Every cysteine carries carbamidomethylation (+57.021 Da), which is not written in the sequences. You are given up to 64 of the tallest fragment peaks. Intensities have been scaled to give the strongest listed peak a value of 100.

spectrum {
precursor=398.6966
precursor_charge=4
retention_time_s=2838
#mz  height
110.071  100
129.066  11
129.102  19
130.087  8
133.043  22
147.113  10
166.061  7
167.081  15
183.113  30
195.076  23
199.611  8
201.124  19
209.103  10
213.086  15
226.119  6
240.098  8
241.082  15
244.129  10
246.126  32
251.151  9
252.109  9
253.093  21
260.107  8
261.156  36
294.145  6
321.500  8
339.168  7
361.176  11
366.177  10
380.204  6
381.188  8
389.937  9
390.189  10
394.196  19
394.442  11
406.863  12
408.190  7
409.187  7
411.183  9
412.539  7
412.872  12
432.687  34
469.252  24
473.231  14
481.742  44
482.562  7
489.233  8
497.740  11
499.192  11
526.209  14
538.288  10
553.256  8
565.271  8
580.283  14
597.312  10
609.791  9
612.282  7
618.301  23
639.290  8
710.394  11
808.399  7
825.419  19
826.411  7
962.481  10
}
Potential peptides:
  QEVCIHDLQAHNK - very high
Mods: only the fixed ones; Cleavages seen: 10 of 12; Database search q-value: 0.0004; Measured neutral mass: 1590.757 Da
Fragment annotation: 147.113 = y1 | 261.156 = y2 | 199.611 = y3^2+ | 469.252 = y4 | 597.312 = y5 | 710.394 = y6 | 825.419 = y7 | 962.481 = y8 | 481.742 = y8^2+ | 321.500 = y8^3+ | 538.288 = y9^2+ | 618.301 = y10^2+ | 412.539 = y10^3+ | 482.562 = b12^3+ | 129.102 = y1-H2O | 130.087 = y1-NH3 | 244.129 = y2-NH3 | 380.204 = y3-H2O | 381.188 = y3-NH3 | 580.283 = y5-NH3 | 808.399 = y7-NH3 | 473.231 = y8-NH3^2+ | 609.791 = y10-NH3^2+ | 240.098 = b2-H2O | 241.082 = b2-NH3 | 339.168 = b3-H2O | 499.192 = b4-H2O | 612.282 = b5-H2O | 432.687 = b7-H2O^2+ | 489.233 = b8-H2O^2+ | 553.256 = b9-H2O^2+ | 394.196 = precursor-H2O^4+ | 394.442 = precursor-NH3^4+ | 209.103 = int. AH | 251.151 = int. IH | 252.109 = int. HN | 253.093 = int. HD | 260.107 = int. VC | 366.177 = int. IHD | 411.183 = int. CIH | 526.209 = int. CIHD | 110.071 = immonium H | 133.043 = immonium C(cam)

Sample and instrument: The protein sample was treated with trypsin for digestion. Fragmentation used: HCD.